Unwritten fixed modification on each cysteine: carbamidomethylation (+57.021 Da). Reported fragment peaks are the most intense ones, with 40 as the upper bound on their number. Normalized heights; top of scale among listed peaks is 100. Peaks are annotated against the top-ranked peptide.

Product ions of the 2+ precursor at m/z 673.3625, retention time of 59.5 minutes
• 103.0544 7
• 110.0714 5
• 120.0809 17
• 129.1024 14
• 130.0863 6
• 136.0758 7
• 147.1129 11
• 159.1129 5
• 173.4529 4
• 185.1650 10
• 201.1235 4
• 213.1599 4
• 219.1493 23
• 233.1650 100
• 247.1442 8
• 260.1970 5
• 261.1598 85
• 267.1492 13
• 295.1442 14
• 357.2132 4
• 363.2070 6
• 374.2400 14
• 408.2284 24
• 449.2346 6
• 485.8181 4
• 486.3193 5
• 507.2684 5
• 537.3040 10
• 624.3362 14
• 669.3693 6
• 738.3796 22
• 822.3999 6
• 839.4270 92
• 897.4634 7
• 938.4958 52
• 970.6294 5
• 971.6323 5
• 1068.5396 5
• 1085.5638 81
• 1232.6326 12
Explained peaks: 147.1129: y1 +K, 260.1970: y2 +L, 374.2400: y3 +N, 537.3040: y4 +Y, 624.3362: y5 +S, 738.3796: y6 +N, 839.4270: y7 +T, 938.4958: y8 +V, 1085.5638: y9 +F, 1232.6326: y10 +F, 261.1598: b2 +IF, 408.2284: b3 +F, 129.1024: y1-18, 130.0863: y1-17, 357.2132: y3-17, 822.3999: y7-17, 1068.5396: y9-17, 233.1650: a2, 201.1235: VT internal, 219.1493: FV-28 internal, 247.1442: FV internal, 267.1492: FF-28 internal, 295.1442: FF internal, 120.0809: F immonium, 136.0758: Y immonium
What it could be: {"IFFVTNSYNLK": "very high"}
Modifications: none
Molecular formula: C65H96N14O17
Calculated mass: 1344.7078 Da
Precursor mass error: +2.0 ppm
Intensity explained: 88%
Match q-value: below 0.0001
Protein match: Transglutaminase-like enzyme (SMUL_2944, A0AA86ANN1)
Location: 37-47
Measured neutral mass: 1344.710 Da
Stretches of unproven order: none

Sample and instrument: Species in the dataset: Sulfurospirillum multivorans and Sulfurospirillum cavolei NBRC 109482. Sample conditions: material: cells; extract: crude extract, short SDS gel cleanup. Proteolysis: trypsin. Instrument and fragmentation method: Orbitrap Fusion, HCD.